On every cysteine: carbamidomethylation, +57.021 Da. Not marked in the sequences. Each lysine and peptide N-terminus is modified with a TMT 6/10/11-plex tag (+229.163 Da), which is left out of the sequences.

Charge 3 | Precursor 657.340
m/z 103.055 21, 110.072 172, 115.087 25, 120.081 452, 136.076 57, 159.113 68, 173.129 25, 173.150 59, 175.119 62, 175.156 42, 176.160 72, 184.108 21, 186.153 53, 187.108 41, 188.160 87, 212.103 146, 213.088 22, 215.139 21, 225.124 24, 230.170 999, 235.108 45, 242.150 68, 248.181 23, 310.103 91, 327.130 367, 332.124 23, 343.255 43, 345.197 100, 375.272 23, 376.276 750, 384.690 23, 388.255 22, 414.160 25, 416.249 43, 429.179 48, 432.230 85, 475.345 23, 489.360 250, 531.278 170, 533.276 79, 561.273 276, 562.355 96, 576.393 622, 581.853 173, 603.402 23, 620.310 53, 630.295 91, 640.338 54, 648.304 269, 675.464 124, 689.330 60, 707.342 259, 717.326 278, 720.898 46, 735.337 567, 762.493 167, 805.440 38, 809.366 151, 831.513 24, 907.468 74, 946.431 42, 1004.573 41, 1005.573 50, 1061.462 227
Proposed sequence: DSESSPNDFSVSLK (0.90)
Mods: only the fixed ones
Matched intensity: 75%
Bonds covered: 12 of 13
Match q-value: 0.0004
Neutral mass: 1968.998 Da
Fragment matches: 376.276 is y1, 489.360 is y2, 576.393 is y3, 675.464 is y4, 762.493 is y5, 345.197 is b1, 432.230 is b2, 561.273 is b3, 648.304 is b4, 735.337 is b5, 946.431 is b7, 1061.462 is b8, 630.295 is b4-H2O, 717.326 is b5-H2O, 533.276 is a3, 620.310 is a4, 707.342 is a5, 159.113 is SV-CO internal, 184.108 is PN-CO internal, 187.108 is SV internal, 212.103 is PN internal, 235.108 is FS internal, 327.130 is PND internal, 414.160 is SPND internal, 120.081 is imm(F), 230.170 is tag ion

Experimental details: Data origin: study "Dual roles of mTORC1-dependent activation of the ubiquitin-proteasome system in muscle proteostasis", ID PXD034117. Taxonomy: Mus musculus. Recorded for this sample: material: skeletal muscle. Proteolysis was carried out with trypsin. The data come from Q Exactive HF.